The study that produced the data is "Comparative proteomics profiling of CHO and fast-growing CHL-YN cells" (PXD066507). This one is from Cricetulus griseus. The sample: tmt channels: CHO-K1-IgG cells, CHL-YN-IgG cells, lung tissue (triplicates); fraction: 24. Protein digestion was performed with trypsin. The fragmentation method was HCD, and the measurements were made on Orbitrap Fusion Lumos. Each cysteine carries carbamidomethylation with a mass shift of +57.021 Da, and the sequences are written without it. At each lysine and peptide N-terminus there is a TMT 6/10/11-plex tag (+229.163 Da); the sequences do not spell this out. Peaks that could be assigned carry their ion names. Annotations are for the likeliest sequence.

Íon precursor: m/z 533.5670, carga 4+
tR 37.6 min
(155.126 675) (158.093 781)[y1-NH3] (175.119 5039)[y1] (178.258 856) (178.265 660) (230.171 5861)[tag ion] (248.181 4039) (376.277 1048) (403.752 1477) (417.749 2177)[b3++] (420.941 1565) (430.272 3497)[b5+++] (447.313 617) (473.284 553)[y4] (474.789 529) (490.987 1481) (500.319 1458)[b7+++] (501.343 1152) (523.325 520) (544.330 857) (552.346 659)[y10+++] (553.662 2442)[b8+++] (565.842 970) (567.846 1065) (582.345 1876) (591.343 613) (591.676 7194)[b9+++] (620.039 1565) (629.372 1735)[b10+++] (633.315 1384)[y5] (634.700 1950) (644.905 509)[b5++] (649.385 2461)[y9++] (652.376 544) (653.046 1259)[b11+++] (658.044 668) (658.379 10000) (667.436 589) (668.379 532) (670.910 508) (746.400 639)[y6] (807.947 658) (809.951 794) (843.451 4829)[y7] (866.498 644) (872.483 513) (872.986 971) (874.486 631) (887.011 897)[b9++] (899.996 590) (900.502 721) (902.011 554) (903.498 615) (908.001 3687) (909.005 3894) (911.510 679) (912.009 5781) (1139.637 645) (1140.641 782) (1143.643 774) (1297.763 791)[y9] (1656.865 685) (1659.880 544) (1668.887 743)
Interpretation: SCKPKPICNLAR, probability 0.99
Theoretical neutral mass: 2130.2374 Da
Mass error: +0.7 ppm
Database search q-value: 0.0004